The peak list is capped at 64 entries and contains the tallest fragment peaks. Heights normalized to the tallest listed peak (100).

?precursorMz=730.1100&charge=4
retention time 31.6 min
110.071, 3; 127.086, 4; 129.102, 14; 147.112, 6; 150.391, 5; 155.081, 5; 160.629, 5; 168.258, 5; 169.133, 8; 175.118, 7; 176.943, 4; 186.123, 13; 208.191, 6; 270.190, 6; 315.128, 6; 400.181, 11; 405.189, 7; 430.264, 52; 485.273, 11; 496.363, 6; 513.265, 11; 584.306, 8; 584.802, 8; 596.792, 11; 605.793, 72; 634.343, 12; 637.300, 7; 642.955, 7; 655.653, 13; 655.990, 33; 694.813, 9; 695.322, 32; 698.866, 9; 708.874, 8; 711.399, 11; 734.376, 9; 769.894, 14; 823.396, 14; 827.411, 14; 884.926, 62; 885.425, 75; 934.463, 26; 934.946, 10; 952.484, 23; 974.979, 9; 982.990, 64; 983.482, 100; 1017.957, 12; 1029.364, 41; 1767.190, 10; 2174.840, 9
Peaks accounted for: y1 175.12; b2 186.12; internal GQE 315.13; y9²⁺ 584.80; y10²⁺ 634.34; y17³⁺ 655.65; y17³⁺ M+1 655.99; y11²⁺ 698.87; y12²⁺ 734.38; y13²⁺ 769.89; y14²⁺ 827.41; y15²⁺ 884.93; y15²⁺ M+1 885.43; y16²⁺ 934.46; b9 952.48; y17²⁺ 982.99
Peptide: GKPNIGQEQPVDDAAEVPQREPEKER at M+1
Confidence: low, 60%
Runners-up: GKPN(deam)IGQEQPVDDAAEVPQREPEKER, very low, 15%; GKPNIGQ(deam)EQPVDDAAEVPQREPEKER, very low, 5%; GKPNIGQEQ(deam)PVDDAAEVPQREPEKER, very low, 5%
Protein: Protein OS-9 (OS9, Q13438)
Protein's organism: Homo sapiens
Observed mass: 2916.411 Da (M+1 peak)

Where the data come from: Sample origin: Homo sapiens. Enzyme: trypsin. MS/MS fragmentation: HCD.